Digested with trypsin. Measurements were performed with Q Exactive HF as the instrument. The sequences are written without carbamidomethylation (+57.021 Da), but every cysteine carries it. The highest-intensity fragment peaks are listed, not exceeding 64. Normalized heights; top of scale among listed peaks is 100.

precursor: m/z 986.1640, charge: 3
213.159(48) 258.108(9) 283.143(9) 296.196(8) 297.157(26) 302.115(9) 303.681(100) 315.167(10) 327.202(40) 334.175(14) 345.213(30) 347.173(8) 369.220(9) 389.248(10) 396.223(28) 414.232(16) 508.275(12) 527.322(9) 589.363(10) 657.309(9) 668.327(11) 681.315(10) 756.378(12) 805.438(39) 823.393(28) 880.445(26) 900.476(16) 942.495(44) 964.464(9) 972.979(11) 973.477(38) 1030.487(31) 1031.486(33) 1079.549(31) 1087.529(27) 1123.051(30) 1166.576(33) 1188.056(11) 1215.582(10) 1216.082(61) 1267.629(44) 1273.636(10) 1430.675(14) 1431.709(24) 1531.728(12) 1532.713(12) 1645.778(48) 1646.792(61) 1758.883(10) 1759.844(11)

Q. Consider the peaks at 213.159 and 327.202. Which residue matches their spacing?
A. The match is asparagine (N): gap 114.043, residue mass 114.043.

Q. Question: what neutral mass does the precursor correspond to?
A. The calculation (m/z − 1.00728) × 3 returns 2955.470 Da.

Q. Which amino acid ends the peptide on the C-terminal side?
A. Residue: arginine (R).

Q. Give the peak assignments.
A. {"1646.792": "y14 M+1", "1645.778": "y14", "213.159": "b2", "1267.629": "y11", "942.495": "y8", "327.202": "b3", "805.438": "y7", "1166.576": "y10", "1079.549": "y9", "1030.487": "y17++", "823.393": "y14++", "396.223": "b4-H2O", "414.232": "b4", "1430.675": "y12", "1531.728": "y13", "972.979": "y16++", "1758.883": "y15", "589.363": "y5", "389.248": "y3", "1215.582": "y21++", "964.464": "y16-NH3++", "527.322": "b5", "258.108": "internal-GEA"}

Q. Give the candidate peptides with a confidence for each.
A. IVNSLGEAIDWINTYTSHHSESIITR
ID confidence: 0.99

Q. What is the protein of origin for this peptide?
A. Gamma-glutamyl phosphate reductase (proA, Q8DVM9), residues 321 to 346.

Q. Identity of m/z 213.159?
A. m/z: 213.159 | Ion: b2 | Description: the first 2 residues (IV), charge 1+

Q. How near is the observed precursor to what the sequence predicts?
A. That is an error of -0.8 ppm, since the calculated m/z is 986.1648.